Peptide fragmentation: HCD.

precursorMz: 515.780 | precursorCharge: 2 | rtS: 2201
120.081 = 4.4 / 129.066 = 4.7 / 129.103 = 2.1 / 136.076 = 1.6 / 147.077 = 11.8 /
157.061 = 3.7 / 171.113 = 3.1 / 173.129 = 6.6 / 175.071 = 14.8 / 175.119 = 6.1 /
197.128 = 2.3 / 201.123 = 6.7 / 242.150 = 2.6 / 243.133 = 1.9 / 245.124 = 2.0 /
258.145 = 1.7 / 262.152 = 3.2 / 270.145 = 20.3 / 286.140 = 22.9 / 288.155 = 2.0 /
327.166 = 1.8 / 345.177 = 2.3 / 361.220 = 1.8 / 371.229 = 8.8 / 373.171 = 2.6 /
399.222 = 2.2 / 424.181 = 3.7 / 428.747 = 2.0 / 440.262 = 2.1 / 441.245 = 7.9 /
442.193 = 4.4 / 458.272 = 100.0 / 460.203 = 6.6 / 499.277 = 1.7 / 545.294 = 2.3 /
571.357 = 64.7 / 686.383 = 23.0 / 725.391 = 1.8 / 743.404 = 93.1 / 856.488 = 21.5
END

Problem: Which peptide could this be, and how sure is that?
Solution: SSLGDIPVSR [99%]

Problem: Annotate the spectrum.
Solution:
- 147.077: a2
- 157.061: b2-H2O
- 171.113: int(LG)
- 173.129: int(SL-CO)
- 175.071: b2
- 175.119: y1
- 197.128: int(PV)
- 201.123: int(SL)
- 245.124: y2-NH3
- 258.145: int(SLG)
- 262.152: y2
- 270.145: b3-H2O
- 286.140: int(LGD)
- 288.155: b3
- 327.166: b4-H2O
- 345.177: b4
- 361.220: y3
- 373.171: int(SLGD)
- 399.222: int(LGDI)
- 428.747: y8++
- 440.262: y4-H2O
- 441.245: y4-NH3
- 442.193: b5-H2O
- 458.272: y4
- 460.203: b5
- 571.357: y5
- 686.383: y6
- 725.391: y7-H2O
- 743.404: y7
- 856.488: y8

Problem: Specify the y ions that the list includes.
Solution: y1, y2, y3, y4, y5, y6, y7 and y8.